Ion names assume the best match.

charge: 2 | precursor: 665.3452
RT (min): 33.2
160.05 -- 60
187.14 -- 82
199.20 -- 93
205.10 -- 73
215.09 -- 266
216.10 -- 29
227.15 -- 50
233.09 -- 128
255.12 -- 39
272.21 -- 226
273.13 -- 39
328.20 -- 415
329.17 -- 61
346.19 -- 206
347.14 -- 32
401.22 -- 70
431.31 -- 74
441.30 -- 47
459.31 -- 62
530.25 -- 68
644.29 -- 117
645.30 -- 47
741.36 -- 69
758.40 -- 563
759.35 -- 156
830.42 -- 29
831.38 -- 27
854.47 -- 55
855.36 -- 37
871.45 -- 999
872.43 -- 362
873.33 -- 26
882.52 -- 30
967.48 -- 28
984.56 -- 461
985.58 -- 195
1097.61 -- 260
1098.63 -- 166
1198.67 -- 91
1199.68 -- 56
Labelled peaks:
y7: 871.45
y6: 758.40
y8: 984.56
b3-18: 328.20
y7 13C: 872.43
b2-18: 215.09
y9: 1097.61
y2: 272.21
b3: 346.19
y8 13C: 985.58
y9 13C: 1098.63
y6 13C: 759.35
b2: 233.09
y5: 644.29
y10: 1198.67
a4: 431.31
a2: 205.10
y3: 401.22
y6-17: 741.36
y4: 530.25
b4: 459.31
y10 13C: 1199.68
y7-17: 854.47
b4-18: 441.30
y5 13C: 645.30
y2-17: 255.12
y7-17 13C: 855.36
y8-17: 967.48
Sequences that fit:
1. MTLILNNEEPR - 99%
Mods: none
Chemical formula: C56H96N16O19S
Calculated mass: 1328.6758 Da
Explained intensity: 91%
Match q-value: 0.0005
Measured neutral mass: 1328.676 Da

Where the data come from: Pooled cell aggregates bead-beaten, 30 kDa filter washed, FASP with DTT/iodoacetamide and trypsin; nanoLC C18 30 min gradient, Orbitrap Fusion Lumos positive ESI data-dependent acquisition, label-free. Sample conditions: organism: enrichment culture (Acetobacterium wieringae and Comamonas sp.); material: cells; medium: H2/bicarbonate minimal medium; treatment: isoprene; time: 10 days. Cleaved with trypsin. The peptide ions were fragmented by HCD; the mass spectrometer was Orbitrap Fusion Lumos. Fragment masses are of low resolution, good to about 0.5 m/z.